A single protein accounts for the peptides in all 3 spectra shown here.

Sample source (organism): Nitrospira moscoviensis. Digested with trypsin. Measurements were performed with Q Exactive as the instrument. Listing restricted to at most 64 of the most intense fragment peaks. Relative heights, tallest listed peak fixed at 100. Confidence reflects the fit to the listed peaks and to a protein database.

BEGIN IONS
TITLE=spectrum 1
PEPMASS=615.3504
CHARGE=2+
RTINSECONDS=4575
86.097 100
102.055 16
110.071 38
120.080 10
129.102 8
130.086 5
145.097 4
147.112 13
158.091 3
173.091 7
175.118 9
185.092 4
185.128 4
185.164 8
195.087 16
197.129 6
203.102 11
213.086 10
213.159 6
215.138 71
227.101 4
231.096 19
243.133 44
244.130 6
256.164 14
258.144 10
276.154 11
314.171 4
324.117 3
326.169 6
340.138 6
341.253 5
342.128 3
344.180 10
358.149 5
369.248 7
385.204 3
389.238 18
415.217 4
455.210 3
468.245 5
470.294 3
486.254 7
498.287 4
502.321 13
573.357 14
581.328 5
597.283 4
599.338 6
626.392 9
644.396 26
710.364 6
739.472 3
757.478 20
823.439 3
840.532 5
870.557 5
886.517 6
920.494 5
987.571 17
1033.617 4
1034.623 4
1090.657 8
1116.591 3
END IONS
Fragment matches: 147.112: y1; 276.154: y2; 389.238: y3; 502.321: y4; 573.357: y5; 644.396: y6; 757.478: y7; 886.517: y8; 987.571: y9; 243.133: b2; 344.180: b3; 129.102: y1-H2O; 130.086: y1-NH3; 258.144: y2-H2O; 739.472: y7-H2O; 326.169: b3-H2O; 455.210: b4-H2O; 710.364: b7-H2O; 215.138: a2; 185.128: int. LA; 203.102: int. ET-CO; 213.086: int. ET-H2O; 231.096: int. ET; 256.164: int. LAA; 314.171: int. ELA; 369.248: int. LAAL; 385.204: int. ELAA; 415.217: int. TELA; 86.097: L/I immonium; 102.055: E immonium
Best match: LETELAALLEK [high]

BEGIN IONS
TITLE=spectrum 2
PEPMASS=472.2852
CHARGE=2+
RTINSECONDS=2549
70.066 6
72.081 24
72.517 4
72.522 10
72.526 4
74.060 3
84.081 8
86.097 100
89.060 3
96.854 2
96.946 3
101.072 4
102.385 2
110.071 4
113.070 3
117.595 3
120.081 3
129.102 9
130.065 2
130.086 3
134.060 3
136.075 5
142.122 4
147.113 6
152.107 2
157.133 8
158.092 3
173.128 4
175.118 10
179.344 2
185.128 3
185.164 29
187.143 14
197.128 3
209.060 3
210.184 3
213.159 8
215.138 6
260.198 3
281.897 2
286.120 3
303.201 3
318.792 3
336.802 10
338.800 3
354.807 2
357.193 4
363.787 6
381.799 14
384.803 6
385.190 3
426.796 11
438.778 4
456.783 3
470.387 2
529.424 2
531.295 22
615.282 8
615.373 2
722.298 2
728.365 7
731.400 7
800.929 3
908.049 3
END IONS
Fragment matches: 147.113: y1; 303.201: y3; 531.295: y5; 213.159: b2; 129.102: y1-H2O; 130.086: y1-NH3; 185.164: a2; 187.143: int. IT-CO; 197.128: int. VP; 215.138: int. IT; 286.120: int. PMG; 385.190: int. VPMG; 70.066: P immonium; 72.081: V immonium; 74.060: T immonium; 84.081: K-NH3 immonium; 86.097: L/I immonium
Best match: VITVPMGVK [fairly high]

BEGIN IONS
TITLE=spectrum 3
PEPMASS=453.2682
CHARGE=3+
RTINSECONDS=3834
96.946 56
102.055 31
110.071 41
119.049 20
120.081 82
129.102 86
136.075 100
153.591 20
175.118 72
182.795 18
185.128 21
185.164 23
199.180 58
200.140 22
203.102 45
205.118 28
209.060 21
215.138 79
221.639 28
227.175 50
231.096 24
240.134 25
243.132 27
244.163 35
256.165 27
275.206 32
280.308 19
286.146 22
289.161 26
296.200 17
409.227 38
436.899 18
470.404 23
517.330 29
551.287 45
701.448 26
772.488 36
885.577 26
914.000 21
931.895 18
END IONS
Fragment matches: 275.206: y2; 517.330: y4; 701.448: y6; 772.488: y7; 885.577: y8; 243.132: b2; 129.102: y1-H2O; 215.138: a2; 102.055: E immonium
Best match: LETELAALLEKK [high]

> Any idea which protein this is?
Dihydroorotate dehydrogenase (pyrD, A0A0K2G972).

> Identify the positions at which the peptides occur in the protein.
VITVPMGVK (154-162), LETELAALLEK (283-293), LETELAALLEKK (283-294).

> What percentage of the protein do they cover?
They cover 21 of 309 residues (7%).